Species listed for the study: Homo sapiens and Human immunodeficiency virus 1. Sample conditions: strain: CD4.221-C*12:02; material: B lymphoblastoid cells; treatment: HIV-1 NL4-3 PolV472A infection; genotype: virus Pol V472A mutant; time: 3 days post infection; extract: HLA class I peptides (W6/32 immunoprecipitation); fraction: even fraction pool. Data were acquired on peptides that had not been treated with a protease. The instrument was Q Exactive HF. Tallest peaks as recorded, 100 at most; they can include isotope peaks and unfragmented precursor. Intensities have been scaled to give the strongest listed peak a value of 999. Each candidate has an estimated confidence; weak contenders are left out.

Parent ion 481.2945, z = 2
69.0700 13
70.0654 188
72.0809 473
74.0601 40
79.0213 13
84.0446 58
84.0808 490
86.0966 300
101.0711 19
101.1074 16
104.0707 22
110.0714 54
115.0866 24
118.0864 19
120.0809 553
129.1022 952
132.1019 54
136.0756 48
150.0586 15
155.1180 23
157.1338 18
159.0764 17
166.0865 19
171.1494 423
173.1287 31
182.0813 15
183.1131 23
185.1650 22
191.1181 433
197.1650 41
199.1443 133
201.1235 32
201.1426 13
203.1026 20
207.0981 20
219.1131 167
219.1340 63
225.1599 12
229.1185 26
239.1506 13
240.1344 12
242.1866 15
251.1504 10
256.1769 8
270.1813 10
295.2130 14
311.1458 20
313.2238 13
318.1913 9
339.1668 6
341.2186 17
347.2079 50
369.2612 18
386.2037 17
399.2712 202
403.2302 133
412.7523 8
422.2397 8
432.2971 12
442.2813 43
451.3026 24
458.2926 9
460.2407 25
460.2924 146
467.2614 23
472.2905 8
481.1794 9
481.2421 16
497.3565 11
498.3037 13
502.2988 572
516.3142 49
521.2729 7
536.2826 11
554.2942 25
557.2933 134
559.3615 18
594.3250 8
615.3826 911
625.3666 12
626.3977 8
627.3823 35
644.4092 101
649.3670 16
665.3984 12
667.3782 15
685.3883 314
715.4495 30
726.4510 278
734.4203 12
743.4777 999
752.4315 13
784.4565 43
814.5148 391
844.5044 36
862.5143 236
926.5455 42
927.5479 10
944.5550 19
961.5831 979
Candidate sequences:
1. FAKLVREV (confident)
Theoretical neutral mass: 960.5757 Da; From protein: Flotillin-2 (FLOT2, Q14254); Protein's organism: Homo sapiens; Order not shown by the fragments: R6-E7
Peak identities: 72.08 = V immonium, 84.04 = E-H2O immonium, 84.08 = K-NH3 immonium, 86.10 = L/I immonium, 101.11 = K immonium, 118.09 = y1, 120.08 = F immonium, 191.12 = a2, 219.11 = b2, 229.12 = y2-H2O, 242.19 = internal-KL, 256.18 = internal-VR, 313.22 = internal-AKL, 347.21 = b3, 369.26 = internal-LVR, 386.20 = y3-NH3, 403.23 = y3, 432.30 = a4, 442.28 = b4-H2O, 460.29 = b4, 472.29 = precursor-H2O²⁺, 497.36 = internal-KLVR, 498.30 = internal-LVRE, 502.30 = y4, 559.36 = b5, 615.38 = y5, 726.45 = y6-NH3, 743.48 = y6, 814.51 = y7, 844.50 = b7, 961.58 = precursor